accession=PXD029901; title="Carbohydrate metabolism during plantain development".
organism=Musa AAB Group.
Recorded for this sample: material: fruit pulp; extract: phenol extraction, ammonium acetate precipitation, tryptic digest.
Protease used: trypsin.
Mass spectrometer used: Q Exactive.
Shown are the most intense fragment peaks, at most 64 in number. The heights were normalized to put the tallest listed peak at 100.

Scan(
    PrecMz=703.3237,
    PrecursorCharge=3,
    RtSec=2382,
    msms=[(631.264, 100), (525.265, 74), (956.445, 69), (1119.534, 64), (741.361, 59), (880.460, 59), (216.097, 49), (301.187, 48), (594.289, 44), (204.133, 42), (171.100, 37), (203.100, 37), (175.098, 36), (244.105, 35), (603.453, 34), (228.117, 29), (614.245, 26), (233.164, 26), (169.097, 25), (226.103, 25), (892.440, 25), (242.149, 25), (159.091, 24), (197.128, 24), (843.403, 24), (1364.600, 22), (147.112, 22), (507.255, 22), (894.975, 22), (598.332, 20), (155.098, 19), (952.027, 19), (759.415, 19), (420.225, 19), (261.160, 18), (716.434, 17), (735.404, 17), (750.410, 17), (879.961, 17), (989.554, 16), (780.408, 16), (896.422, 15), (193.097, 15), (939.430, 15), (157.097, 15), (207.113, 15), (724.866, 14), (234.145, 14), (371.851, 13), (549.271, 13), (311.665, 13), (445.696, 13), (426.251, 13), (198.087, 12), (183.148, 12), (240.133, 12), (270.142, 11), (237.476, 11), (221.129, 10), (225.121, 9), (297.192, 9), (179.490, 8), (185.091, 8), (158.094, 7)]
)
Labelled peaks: y1 +K = 147.112, y2 +S = 234.145, y3 +W = 420.225, y4 +S = 507.255, y5 +S = 594.289, y6 +F = 741.361, y8 +NT = 956.445, y12 = 1364.600, b6 = 631.264, y8-NH3 = 939.430, b6-NH3 = 614.245, a2 = 216.097, imm W = 159.091
Best match: NETTNAISSAYNTFSSWSK, 0.90; or NTETNAISSAYNTFSSWSK, 0.05
The order of two neighbouring residues is in doubt.
Chemical formula: C91H134N24O34; Error: -0.1 ppm; Explained intensity: 30%; Cleavages seen: 9 of 18